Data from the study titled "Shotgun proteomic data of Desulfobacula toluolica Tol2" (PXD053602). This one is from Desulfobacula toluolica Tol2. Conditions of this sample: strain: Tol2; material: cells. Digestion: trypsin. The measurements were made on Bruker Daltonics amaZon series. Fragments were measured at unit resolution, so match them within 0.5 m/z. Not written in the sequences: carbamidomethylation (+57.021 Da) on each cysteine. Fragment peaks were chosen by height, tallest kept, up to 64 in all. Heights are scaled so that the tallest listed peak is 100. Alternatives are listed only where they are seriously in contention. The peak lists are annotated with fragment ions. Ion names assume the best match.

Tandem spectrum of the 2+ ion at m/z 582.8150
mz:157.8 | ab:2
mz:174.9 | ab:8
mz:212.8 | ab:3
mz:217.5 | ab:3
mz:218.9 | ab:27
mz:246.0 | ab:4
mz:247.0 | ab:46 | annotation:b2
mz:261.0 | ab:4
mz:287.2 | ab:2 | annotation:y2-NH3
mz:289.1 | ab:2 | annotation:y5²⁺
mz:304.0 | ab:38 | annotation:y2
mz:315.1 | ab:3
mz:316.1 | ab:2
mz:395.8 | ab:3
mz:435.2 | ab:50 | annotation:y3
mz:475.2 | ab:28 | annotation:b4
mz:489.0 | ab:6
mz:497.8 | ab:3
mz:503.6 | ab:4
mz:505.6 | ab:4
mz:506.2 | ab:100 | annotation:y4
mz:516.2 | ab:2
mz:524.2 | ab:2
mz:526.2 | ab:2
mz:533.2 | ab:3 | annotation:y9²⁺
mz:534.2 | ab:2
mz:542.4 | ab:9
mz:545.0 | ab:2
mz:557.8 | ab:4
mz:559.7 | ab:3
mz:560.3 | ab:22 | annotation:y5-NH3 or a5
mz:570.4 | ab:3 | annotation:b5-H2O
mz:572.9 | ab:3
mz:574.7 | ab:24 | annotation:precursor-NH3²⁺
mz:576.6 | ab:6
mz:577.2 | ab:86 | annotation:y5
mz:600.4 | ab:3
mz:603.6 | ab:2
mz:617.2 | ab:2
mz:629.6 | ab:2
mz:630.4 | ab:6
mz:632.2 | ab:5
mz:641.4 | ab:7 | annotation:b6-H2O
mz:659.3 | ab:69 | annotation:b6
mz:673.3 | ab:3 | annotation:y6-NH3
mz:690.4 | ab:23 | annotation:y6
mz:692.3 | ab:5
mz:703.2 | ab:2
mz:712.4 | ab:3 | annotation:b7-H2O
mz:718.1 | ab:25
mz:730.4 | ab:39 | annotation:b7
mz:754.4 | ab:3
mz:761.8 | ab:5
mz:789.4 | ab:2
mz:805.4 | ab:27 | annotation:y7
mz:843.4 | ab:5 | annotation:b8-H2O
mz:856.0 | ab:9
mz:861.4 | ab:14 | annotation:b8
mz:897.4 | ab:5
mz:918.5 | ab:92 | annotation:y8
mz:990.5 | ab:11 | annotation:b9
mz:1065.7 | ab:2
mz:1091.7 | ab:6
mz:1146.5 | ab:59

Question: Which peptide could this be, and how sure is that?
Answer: VFLDLAAMER
Match confidence: near certain, 99%
Competing matches: nothing close

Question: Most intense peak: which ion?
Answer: It is y4 at m/z 506.2: the last 4 residues (AMER), charge 1+.

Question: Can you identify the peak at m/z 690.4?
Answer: What appears at m/z 690.4 is y6, namely the last 6 residues (LAAMER), charge 1+.

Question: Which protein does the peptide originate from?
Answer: Rbr6: putative rubrerythrin (rbr6, K0NJA7), residues 124 to 133.